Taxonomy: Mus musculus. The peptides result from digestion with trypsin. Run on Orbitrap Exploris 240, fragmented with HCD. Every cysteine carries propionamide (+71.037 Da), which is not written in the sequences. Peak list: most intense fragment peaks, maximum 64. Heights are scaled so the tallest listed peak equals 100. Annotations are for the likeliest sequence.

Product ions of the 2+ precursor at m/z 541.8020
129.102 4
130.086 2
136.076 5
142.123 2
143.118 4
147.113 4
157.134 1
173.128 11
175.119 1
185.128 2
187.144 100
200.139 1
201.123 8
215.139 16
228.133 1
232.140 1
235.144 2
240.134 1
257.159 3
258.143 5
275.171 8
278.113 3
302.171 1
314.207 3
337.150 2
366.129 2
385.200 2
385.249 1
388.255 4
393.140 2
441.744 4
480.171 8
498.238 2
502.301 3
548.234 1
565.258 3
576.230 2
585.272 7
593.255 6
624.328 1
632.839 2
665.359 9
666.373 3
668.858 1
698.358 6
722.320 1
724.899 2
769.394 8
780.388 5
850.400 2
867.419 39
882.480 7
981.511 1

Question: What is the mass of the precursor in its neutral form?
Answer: In daltons, 1081.589, from (m/z − 1.00728) × 2.

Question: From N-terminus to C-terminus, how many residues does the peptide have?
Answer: Residue count: 10.

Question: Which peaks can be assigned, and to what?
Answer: 175.12 (y1), 232.14 (y2), 498.24 (y4), 585.27 (y5), 698.36 (y6), 769.39 (y7), 385.20 (y7++), 882.48 (y8), 441.74 (y8++), 201.12 (b2), 314.21 (b3), 385.25 (b4), 173.13 (a2)

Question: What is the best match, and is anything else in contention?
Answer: SILALSHEGR (confidence 99%)

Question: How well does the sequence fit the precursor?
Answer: Error in ppm: +1.3 (calculated m/z 541.8013).

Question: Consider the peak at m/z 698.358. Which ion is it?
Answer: You are looking at y6 at m/z 698.358, which corresponds to the last 6 residues (LSHEGR), charge 1+.

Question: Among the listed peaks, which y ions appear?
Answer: y1, y2, y4, y5, y6, y7 and y8.

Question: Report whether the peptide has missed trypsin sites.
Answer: Count: 0.